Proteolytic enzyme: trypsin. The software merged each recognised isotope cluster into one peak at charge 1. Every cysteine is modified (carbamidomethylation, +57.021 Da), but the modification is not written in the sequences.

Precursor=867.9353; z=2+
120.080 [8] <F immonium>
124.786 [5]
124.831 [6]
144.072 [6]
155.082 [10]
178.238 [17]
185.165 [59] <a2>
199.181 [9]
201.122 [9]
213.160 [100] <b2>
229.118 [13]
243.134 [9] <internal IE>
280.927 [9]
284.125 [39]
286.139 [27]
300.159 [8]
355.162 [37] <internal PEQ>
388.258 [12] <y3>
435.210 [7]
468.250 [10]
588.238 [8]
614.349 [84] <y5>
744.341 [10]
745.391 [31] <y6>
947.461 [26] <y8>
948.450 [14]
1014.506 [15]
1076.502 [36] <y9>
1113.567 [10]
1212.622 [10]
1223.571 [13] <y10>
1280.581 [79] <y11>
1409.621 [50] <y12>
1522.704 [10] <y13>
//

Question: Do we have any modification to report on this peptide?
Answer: No, none.

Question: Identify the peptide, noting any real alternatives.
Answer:
- VLIEGFESDMPEQLK - 99%

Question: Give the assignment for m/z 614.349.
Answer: The ion observed at m/z 614.349 is y5. It represents the last 5 residues (PEQLK), charge 1+.

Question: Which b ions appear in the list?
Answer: b2.

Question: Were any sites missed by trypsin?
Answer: None.